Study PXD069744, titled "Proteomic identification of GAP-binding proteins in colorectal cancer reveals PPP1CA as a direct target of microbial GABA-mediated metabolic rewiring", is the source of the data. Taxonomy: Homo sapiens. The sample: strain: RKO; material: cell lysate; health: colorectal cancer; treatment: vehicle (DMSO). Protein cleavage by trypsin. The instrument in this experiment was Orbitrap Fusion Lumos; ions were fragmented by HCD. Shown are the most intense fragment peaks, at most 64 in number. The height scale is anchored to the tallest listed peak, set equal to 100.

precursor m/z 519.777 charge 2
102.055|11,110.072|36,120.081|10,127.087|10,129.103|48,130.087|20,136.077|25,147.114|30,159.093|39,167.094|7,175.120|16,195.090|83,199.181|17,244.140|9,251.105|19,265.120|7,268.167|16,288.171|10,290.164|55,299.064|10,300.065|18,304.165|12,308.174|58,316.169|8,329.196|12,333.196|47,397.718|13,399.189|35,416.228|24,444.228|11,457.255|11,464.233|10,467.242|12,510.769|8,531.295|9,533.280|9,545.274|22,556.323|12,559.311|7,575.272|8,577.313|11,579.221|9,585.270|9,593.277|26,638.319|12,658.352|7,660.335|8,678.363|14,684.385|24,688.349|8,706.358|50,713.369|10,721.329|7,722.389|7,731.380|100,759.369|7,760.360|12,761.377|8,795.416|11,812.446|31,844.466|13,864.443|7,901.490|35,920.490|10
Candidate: HGIPTAQ(deam)WK
Confidence: high, 99%
Other contenders: none in contention
Modifications: deamidation on Q7
Elemental formula: C48H71N13O13
Monoisotopic mass: 1037.5294 Da
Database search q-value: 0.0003
Source protein: Trifunctional purine biosynthetic protein adenosine-3 (GART, P22102)
Residues: 117-125
Species: Homo sapiens
Neutral mass: 1037.539 Da
Ion assignments:
147.114 → y1
333.196 → y2
533.280 → y4
731.380 → y6
844.466 → y7
901.490 → y8
195.090 → b2
308.174 → b3
577.313 → b6
706.358 → b7
129.103 → y1-H2O
130.087 → y1-NH3
316.169 → y2-NH3
444.228 → y3-H2O
713.369 → y6-H2O
290.164 → b3-H2O
559.311 → b6-H2O
688.349 → b7-H2O
167.094 → a2
678.363 → a7
510.769 → parent-H2O++
268.167 → int GIP
399.189 → int PTAQ(deam)
585.270 → int PTAQ(deam)W
110.072 → imm. H
159.093 → imm. W